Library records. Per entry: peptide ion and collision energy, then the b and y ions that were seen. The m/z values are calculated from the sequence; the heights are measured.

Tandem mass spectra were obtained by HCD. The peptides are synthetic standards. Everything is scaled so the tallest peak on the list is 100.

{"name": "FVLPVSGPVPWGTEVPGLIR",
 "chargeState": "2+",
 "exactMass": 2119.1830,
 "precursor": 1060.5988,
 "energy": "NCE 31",
 "msms": {"175.119": [7, "y1"], "247.144": [52, "b2"], "288.203": [3, "y2"], "360.228": [9, "b3"], "457.281": [6, "b4"], "458.309": [2, "y4"], "555.361": [47, "y5"], "612.840": [24, "y11^2"], "643.381": [2, "b6"], "654.430": [13, "y6"], "700.403": [4, "b7"], "739.412": [2, "y14^2"], "782.928": [3, "y15^2"], "797.456": [2, "b8"], "880.988": [23, "y17^2"], "884.520": [6, "y8"], "896.524": [3, "b9"], "937.530": [6, "y18^2"], "941.541": [22, "y9"], "1127.621": [6, "y10"], "1224.674": [100, "y11"], "1323.742": [2, "y12"], "1420.795": [20, "y13"], "1477.816": [21, "y14"], "1564.848": [19, "y15"], "1565.836": [18, "b15"], "1663.917": [4, "y16"], "1760.969": [15, "y17"]}}

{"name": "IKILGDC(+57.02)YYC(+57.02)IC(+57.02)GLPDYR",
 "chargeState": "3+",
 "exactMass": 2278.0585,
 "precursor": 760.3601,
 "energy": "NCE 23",
 "msms": {"175.119": [1, "y1"], "242.186": [5, "b2"], "275.635": [17, "y4^2"], "332.177": [2, "y5^2"], "338.182": [39, "y2"], "355.270": [5, "b3"], "440.703": [21, "y7^2"], "453.209": [2, "y3"], "468.354": [6, "b4"], "482.252": [2, "b8^2"], "497.245": [9, "y8^2"], "525.376": [2, "b5"], "550.262": [100, "y4"], "563.784": [4, "b9^2"], "577.260": [14, "y9^2"], "640.403": [6, "b6"], "643.799": [34, "b10^2"], "658.792": [2, "y10^2"], "663.346": [11, "y5"], "700.341": [14, "b11^2"], "720.367": [72, "y6"], "780.356": [12, "b12^2"], "800.433": [4, "b7"], "808.867": [13, "b13^2"], "865.409": [15, "b14^2"], "880.398": [93, "y7"], "906.363": [2, "y14^2"], "962.905": [1, "y15^2"], "963.497": [11, "b8"], "971.449": [6, "b16^2"], "993.482": [27, "y8"], "1019.447": [5, "y16^2"], "1126.560": [13, "b9"], "1153.513": [12, "y9"], "1286.591": [17, "b10"], "1316.576": [2, "y10"], "1399.675": [14, "b11"]}}

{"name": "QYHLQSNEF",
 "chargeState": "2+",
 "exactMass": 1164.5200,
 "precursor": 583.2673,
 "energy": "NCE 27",
 "msms": {"166.086": [100, "y1"], "292.129": [2, "b2"], "295.129": [11, "y2"], "335.669": [4, "b5^2"], "409.172": [5, "y3"], "429.188": [26, "b3"], "436.206": [19, "b7^2"], "496.204": [4, "y4"], "500.728": [31, "b8^2"], "542.272": [27, "b4"], "670.331": [49, "b5"], "737.346": [2, "y6"], "757.363": [23, "b6"], "871.406": [45, "b7"], "874.405": [3, "y7"], "1000.448": [62, "b8"]}}

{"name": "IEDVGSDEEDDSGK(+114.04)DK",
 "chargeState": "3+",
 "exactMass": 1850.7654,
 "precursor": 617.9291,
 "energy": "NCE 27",
 "msms": {"147.113": [7, "y1"], "243.134": [85, "b2"], "262.140": [22, "y2"], "324.669": [7, "y5^2"], "358.161": [59, "b3"], "382.183": [4, "y6^2"], "439.696": [10, "y7^2"], "457.229": [17, "b4"], "504.278": [7, "y3"], "514.251": [7, "b5"], "561.299": [42, "y4"], "568.739": [4, "y9^2"], "601.283": [8, "b6"], "626.252": [11, "y10^2"], "648.331": [54, "y5"], "669.768": [20, "y11^2"], "698.279": [98, "y12^2"], "716.310": [17, "b7"], "747.813": [41, "y13^2"], "763.358": [46, "y6"], "805.327": [100, "y14^2"], "845.352": [18, "b8"], "869.848": [57, "y15^2"], "878.385": [81, "y7"], "974.395": [4, "b9"], "1007.428": [41, "y8"], "1089.422": [3, "b10"], "1136.470": [15, "y9"], "1204.449": [5, "b11"], "1251.497": [13, "y10"], "1338.529": [9, "y11"], "1348.502": [2, "b13"], "1395.551": [19, "y12"]}}

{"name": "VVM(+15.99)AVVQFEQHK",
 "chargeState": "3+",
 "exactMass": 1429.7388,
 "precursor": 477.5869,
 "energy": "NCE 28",
 "msms": {"147.113": [10, "y1"], "199.144": [54, "b2"], "284.172": [18, "y2"], "344.674": [10, "y5^2"], "346.180": [21, "b3"], "408.704": [8, "y6^2"], "412.230": [15, "y3"], "417.217": [49, "b4"], "458.238": [21, "y7^2"], "507.772": [23, "y8^2"], "516.285": [28, "b5"], "541.273": [21, "y4"], "543.291": [59, "y9^2"], "615.353": [8, "b6"], "616.808": [100, "y10^2"], "666.342": [33, "y11^2"], "688.341": [74, "y5"], "816.400": [41, "y6"], "915.468": [85, "y7"], "1014.537": [21, "y8"], "1085.574": [21, "y9"]}}

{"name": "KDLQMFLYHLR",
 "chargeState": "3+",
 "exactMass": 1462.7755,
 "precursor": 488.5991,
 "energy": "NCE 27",
 "msms": {"175.119": [10, "y1"], "213.135": [14, "y3^2"], "243.140": [1, "b4^2"], "244.129": [3, "b2"], "288.203": [17, "y2"], "294.666": [21, "y4^2"], "351.208": [12, "y5^2"], "357.213": [2, "b3"], "382.194": [4, "b6^2"], "424.742": [7, "y6^2"], "425.262": [53, "y3"], "485.272": [14, "b4"], "490.263": [8, "y7^2"], "520.268": [1, "b8^2"], "554.292": [5, "y8^2"], "588.325": [100, "y4"], "588.797": [2, "b9^2"], "610.834": [12, "y9^2"], "616.312": [38, "b5"], "668.348": [30, "y10^2"], "701.409": [54, "y5"], "763.381": [30, "b6"], "848.478": [30, "y6"], "876.465": [17, "b7"], "979.518": [18, "y7"], "1039.528": [4, "b8"], "1107.577": [4, "y8"]}}

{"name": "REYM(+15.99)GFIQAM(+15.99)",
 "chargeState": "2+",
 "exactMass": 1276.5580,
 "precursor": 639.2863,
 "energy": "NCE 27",
 "msms": {"166.053": [82, "y1"], "237.090": [100, "y2"], "286.151": [2, "b2"], "327.139": [2, "b5^2"], "365.149": [22, "y3"], "400.673": [13, "b6^2"], "449.214": [4, "b3"], "457.215": [11, "b7^2"], "478.233": [9, "y4"], "521.245": [8, "b8^2"], "556.763": [15, "b9^2"], "596.250": [11, "b4"], "653.271": [11, "b5"], "682.323": [2, "y6"], "800.340": [52, "b6"], "913.424": [77, "b7"], "1041.482": [87, "b8"], "1112.519": [43, "b9"]}}

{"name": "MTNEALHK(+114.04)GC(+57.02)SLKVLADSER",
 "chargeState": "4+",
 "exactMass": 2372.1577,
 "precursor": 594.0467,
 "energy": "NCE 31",
 "msms": {"175.119": [9, "y1"], "233.095": [15, "b2"], "391.194": [13, "y3"], "459.256": [7, "y8^2"], "506.221": [11, "y4"], "571.962": [9, "y14^3"], "577.258": [23, "y5"], "609.656": [7, "y15^3"], "633.335": [14, "y16^3"], "667.840": [13, "y12^2"], "676.349": [19, "y17^3"], "690.342": [33, "y6"], "714.364": [76, "y18^3"], "728.837": [6, "b12^2"], "733.689": [4, "b19^3"], "748.046": [100, "y19^3"], "788.909": [18, "y13^2"], "789.410": [41, "y7"], "857.439": [19, "y14^2"], "913.981": [11, "y15^2"], "917.505": [6, "y8"], "1014.021": [4, "y17^2"]}}

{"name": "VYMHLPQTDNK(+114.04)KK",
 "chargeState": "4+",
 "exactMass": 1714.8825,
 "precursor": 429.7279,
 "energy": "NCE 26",
 "msms": {"147.113": [5, "y1"], "263.139": [4, "b2"], "266.123": [1, "b4^2"], "275.208": [2, "y2"], "316.198": [6, "y4^2"], "322.665": [2, "b5^2"], "358.196": [9, "y8^3"], "395.891": [1, "y9^3"], "424.235": [6, "y6^2"], "441.577": [33, "y10^3"], "485.258": [51, "y11^3"], "488.265": [3, "y7^2"], "531.238": [9, "b4"], "536.791": [58, "y8^2"], "539.612": [100, "y12^3"], "593.333": [26, "y9^2"], "631.389": [4, "y4"], "644.323": [2, "b5"], "661.862": [31, "y10^2"], "727.383": [4, "y11^2"], "746.416": [4, "y5"], "847.463": [7, "y6"], "1072.575": [7, "y8"]}}

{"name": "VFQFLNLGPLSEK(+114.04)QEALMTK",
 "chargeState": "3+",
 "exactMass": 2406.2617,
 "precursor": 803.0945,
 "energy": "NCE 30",
 "msms": {"147.113": [18, "y1"], "247.144": [57, "b2"], "248.160": [34, "y2"], "375.203": [90, "b3"], "379.201": [49, "y3"], "492.285": [19, "y4"], "522.271": [15, "b4"], "531.784": [9, "y8^2"], "563.322": [21, "y5"], "635.355": [6, "b5"], "639.822": [20, "y10^2"], "692.365": [23, "y6"], "744.890": [74, "y12^2"], "749.398": [7, "b6"], "773.401": [100, "y13^2"], "820.423": [27, "y7"], "829.943": [51, "y14^2"], "862.482": [9, "b7"], "886.964": [55, "y15^2"], "943.506": [59, "y16^2"], "1017.040": [70, "y17^2"], "1062.561": [20, "y8"], "1081.070": [27, "y18^2"], "1154.604": [9, "y19^2"], "1191.604": [20, "y9"], "1278.636": [41, "y10"], "1488.773": [27, "y12"], "1545.794": [34, "y13"], "1658.878": [5, "y14"]}}